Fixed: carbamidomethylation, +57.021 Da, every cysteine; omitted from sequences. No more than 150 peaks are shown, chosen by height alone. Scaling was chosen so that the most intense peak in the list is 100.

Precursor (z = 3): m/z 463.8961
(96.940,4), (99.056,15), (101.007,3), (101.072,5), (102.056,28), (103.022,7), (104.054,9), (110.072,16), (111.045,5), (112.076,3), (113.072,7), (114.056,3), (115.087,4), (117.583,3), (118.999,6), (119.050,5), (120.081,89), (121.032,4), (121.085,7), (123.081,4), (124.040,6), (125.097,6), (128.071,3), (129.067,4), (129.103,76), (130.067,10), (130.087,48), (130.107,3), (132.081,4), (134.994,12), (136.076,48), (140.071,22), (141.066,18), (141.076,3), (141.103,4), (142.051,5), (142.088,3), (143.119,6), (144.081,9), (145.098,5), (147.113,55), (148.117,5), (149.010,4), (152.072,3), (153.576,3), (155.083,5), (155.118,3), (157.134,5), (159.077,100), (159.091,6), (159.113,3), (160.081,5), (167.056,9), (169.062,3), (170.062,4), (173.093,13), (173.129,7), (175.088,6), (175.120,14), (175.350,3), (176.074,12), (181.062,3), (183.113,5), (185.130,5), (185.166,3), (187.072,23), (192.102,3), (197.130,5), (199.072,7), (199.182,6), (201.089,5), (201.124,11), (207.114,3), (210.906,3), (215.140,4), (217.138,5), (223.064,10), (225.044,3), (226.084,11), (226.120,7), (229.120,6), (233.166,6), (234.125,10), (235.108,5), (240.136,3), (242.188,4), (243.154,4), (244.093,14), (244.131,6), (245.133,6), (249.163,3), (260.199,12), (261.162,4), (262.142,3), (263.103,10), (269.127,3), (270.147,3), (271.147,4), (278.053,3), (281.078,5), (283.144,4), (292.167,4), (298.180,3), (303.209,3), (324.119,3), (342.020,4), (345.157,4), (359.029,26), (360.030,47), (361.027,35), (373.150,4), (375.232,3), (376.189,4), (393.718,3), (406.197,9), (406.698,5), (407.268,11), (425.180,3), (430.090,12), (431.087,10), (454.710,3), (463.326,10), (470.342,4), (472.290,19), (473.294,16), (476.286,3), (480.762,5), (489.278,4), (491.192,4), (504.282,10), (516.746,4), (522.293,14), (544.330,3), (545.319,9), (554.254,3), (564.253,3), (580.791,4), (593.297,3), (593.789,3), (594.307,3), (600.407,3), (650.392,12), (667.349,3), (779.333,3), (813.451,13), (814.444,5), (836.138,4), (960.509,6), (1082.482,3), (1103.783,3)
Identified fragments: 147.113 y1, 260.199 y2, 407.268 y3, 522.293 y4, 650.392 y5, 813.451 y6, 960.509 y7, 480.762 y7²⁺, 187.072 b2, 129.103 y1-H2O, 130.087 y1-NH3, 242.188 y2-H2O, 504.282 y4-H2O, 593.297 y9-H2O²⁺, 593.789 y9-NH3²⁺, 169.062 b2-H2O, 159.077 a2, 376.189 int. DFL, 102.056 immonium E, 120.081 immonium F, 136.076 immonium Y, 121.085 immonium F iso1, 130.107 y1-H2O iso1, 148.117 y1 iso1, 160.081 a2 iso1
Shortlist:
- DAENFYKDFLK	firm
Backbone bonds with an ion: 8 of 10
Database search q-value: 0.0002
From protein: Conserved hypothetical thioredoxin protein (KsCSTR_03830, Q1PXU8)
Measured neutral mass: 1388.666 Da
Stretches of unproven order: D1-A2, E3-N4

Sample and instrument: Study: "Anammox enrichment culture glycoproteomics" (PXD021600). The study's record names Candidatus Kuenenia stuttgartensis and Candidatus Brocadia sapporoensis. Enzyme used for proteolysis: trypsin. Acquisition details: instrument Q Exactive, fragmentation HCD.